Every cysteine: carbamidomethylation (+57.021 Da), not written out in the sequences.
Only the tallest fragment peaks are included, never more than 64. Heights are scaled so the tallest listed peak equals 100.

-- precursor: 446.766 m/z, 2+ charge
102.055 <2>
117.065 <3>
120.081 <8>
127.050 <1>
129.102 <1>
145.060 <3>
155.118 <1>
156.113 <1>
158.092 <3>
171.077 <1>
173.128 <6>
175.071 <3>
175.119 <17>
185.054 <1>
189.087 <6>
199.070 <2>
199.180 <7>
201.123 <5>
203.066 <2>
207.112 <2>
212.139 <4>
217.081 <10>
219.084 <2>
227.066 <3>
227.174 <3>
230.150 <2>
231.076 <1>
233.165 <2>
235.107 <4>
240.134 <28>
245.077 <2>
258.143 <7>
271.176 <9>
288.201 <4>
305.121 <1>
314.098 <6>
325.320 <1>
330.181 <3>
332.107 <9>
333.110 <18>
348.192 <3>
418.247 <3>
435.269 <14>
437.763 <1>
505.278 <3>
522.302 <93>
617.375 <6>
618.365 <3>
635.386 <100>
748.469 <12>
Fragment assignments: y1 +R 175.119, y2 +L 288.201, y3 +F 435.269, y4 +S 522.302, y5 +L 635.386, y6 +I 748.469, b2 +GS 145.060, b3 +I 258.143, y1-NH3 158.092, y2-NH3 271.176, y3-NH3 418.247, y4-NH3 505.278, y5-H2O 617.375, y5-NH3 618.365, b2-H2O 127.050, b3-H2O 240.134, a2 117.065, a3 230.150, precursor-H2O 2+ 437.763, internal SI-CO 173.128, internal IL-CO 199.180, internal SI 201.123, internal SF-CO 207.112, internal IL 227.174, internal SF 235.107, internal LSF-H2O 330.181, internal LSF 348.192, immonium F 120.081
Putative peptide: GSILSFLR (99%)
PTMs: none; Elemental formula: C41H69N11O11; Calculated mass: 891.5178 Da; Share of listed intensity explained: 82%; Bond coverage: 6 of 7; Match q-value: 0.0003

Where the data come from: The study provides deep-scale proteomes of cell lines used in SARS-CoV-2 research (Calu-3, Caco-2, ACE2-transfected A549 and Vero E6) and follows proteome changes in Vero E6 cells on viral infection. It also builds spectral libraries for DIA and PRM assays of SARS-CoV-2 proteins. The proteins underwent trypsin digestion. Instrument used: Orbitrap Fusion Lumos.